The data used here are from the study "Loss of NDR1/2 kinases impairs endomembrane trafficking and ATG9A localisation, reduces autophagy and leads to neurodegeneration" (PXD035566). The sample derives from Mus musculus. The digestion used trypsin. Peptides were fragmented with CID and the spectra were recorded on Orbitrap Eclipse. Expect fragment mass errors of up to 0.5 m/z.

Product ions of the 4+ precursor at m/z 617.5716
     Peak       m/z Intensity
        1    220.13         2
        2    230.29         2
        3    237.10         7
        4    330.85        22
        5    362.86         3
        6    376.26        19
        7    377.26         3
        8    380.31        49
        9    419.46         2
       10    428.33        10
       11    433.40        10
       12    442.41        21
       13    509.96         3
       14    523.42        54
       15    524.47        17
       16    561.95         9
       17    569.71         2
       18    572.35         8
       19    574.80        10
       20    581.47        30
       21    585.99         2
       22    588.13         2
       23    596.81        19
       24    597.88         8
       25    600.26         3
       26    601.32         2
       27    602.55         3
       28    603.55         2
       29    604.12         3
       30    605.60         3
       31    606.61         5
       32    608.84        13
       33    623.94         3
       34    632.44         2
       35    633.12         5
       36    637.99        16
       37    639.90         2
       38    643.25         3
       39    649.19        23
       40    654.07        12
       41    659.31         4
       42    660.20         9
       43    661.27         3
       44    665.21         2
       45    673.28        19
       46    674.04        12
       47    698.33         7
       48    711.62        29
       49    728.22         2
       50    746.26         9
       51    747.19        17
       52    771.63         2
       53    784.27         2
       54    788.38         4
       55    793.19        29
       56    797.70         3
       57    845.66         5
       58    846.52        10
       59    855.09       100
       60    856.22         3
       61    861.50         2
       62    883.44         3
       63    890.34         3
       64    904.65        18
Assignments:
376.26 → y1
523.42 → y2
660.20 → y3
330.85 → y3^2
380.31 → y4^2
561.95 → y7^2
654.07 → y9^2
711.62 → y10^2
793.19 → y11^2
861.50 → y12^2
574.80 → y12^3
572.35 → b3
659.31 → b4
746.26 → b5
883.44 → b6
442.41 → b6^2
581.47 → b8^2
637.99 → b9^2
673.28 → b10^2
747.19 → b11^2
855.09 → b13^2
904.65 → b14^2
649.19 → b15^3
377.26 → y1 isotope
524.47 → y2 isotope
661.27 → y3 isotope
Proposed sequence: [+229.1629]-VNESSHYDLAFTDVHFK[+229.1629] (confidence 0.99)
Elemental formula: C107[13C]8H169N25[15N]2O33; Calculated monoisotopic mass: 2466.2585 Da; Mass error: -0.5 ppm; Intensity explained: 75%; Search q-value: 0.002; Protein match: Tripeptidyl-peptidase 2 (Tpp2, Q64514); Residues whose order the peaks leave open: V1-E3, T12-D13